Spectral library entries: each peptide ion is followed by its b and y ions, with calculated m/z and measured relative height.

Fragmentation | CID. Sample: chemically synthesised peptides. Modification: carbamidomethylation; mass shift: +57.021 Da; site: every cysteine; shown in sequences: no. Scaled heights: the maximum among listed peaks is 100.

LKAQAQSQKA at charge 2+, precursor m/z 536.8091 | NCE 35
- (855.468 26) "b8"
- (831.432 100) "y8"
- (760.395 9) "y7"
- (727.410 4) "b7"
- (640.378 18) "b6"
- (632.336 13) "y6"
- (561.299 5) "y5"
- (512.319 11) "b5"
- (492.285 21) "b9^2"
- (480.267 30) "y9^2"
- (441.282 6) "b4"
- (433.241 18) "y4"
- (428.238 3) "b8^2"
- (416.220 1) "y8^2"
- (313.223 7) "b3"
- (281.153 5) "y5^2"
- (256.663 4) "b5^2"
- (242.186 30) "b2"
- (218.150 10) "y2"

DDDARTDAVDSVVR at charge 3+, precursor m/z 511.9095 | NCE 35
- (959.406 5) "b9"
- (860.338 30) "b8"
- (789.301 4) "b7"
- (745.420 5) "y7"
- (709.847 2) "y13^2"
- (680.305 5) "b13^2"
- (674.274 11) "b6"
- (652.334 30) "y12^2"
- (630.771 7) "b12^2"
- (594.820 11) "y11^2"
- (581.236 16) "b11^2"
- (575.315 100) "y5"
- (573.226 4) "b5"
- (559.302 7) "y10^2"
- (537.720 27) "b10^2"
- (481.251 31) "y9^2"
- (480.207 63) "b9^2"
- (460.288 26) "y4"
- (430.673 32) "b8^2"
- (417.125 3) "b4"
- (395.154 4) "b7^2"
- (373.256 14) "y3"
- (346.088 4) "b3"
- (337.641 10) "b6^2"
- (288.161 9) "y5^2"
- (274.187 15) "y2"
- (231.061 8) "b2"
- (230.648 2) "y4^2"
- (175.119 5) "y1"

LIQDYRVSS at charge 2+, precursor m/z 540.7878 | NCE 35
- (975.526 4) "b8"
- (967.484 2) "y8"
- (888.494 19) "b7"
- (854.400 100) "y7"
- (789.425 9) "b6"
- (726.342 42) "y6"
- (633.324 6) "b5"
- (611.315 13) "y5"
- (488.267 94) "b8^2"
- (484.246 9) "y8^2"
- (470.261 11) "b4"
- (448.251 10) "y4"
- (444.751 8) "b7^2"
- (427.704 57) "y7^2"
- (395.216 3) "b6^2"
- (355.234 12) "b3"
- (292.150 10) "y3"
- (227.175 22) "b2"
- (224.629 2) "y4^2"
- (193.082 5) "y2"

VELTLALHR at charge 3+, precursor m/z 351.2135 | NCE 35
- (609.383 5) "y5"
- (496.299 7) "y4"
- (476.782 45) "y8^2"
- (425.262 6) "y3"
- (412.261 100) "y7^2"
- (355.719 3) "y6^2"
- (342.202 3) "b3"
- (312.178 4) "y2"
- (305.195 5) "y5^2"
- (248.653 3) "y4^2"
- (229.118 27) "b2"
- (213.135 2) "y3^2"
- (175.119 2) "y1"
- (156.593 1) "y2^2"

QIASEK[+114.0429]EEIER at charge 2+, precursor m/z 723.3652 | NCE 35
- (1271.611 8) "b10"
- (1204.580 61) "y9"
- (1142.569 11) "b9"
- (1133.543 42) "y8"
- (1046.511 23) "y7"
- (1029.485 9) "b8"
- (917.469 56) "y6"
- (900.442 8) "b7"
- (771.400 8) "b6"
- (675.331 66) "y5"
- (659.336 23) "y10^2"
- (636.309 2) "b10^2"
- (602.794 100) "y9^2"
- (567.275 90) "y8^2"
- (546.288 47) "y4"
- (529.262 6) "b5"
- (523.759 13) "y7^2"
- (515.246 13) "b8^2"
- (459.238 20) "y6^2"
- (417.246 45) "y3"
- (400.219 2) "b4"
- (313.187 11) "b3"
- (304.162 41) "y2"
- (242.150 11) "b2"

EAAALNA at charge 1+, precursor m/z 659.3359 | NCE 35
- (570.288 53) "b6"
- (530.293 3) "y6"
- (459.256 17) "y5"
- (456.245 100) "b5"
- (388.219 9) "y4"
- (343.161 16) "b4"
- (317.182 10) "y3"
- (272.124 5) "b3"
- (201.087 1) "b2"

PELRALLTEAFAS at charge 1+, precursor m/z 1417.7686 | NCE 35
- (1312.726 14) "b12"
- (1241.689 4) "b11"
- (1191.673 100) "y11"
- (1094.620 2) "b10"
- (1078.589 1) "y10"
- (1023.583 16) "b9"
- (894.541 2) "b8"
- (496.288 2) "b4"

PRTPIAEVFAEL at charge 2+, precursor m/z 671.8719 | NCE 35
- (1211.642 4) "b11"
- (1089.583 3) "y10"
- (1082.599 36) "b10"
- (1011.562 32) "b9"
- (988.535 2) "y9"
- (864.494 51) "b8"
- (778.398 4) "y7"
- (765.425 27) "b7"
- (707.361 3) "y6"
- (636.383 15) "b6"
- (623.346 1) "y11^2"
- (606.325 100) "b11^2"
- (578.318 7) "y5"
- (565.346 16) "b5"
- (541.803 46) "b10^2"
- (506.285 22) "b9^2"
- (479.250 12) "y4"
- (432.751 10) "b8^2"
- (383.216 3) "b7^2"
- (355.209 3) "b3"
- (332.182 5) "y3"
- (318.695 2) "b6^2"
- (261.145 5) "y2"
- (254.161 2) "b2"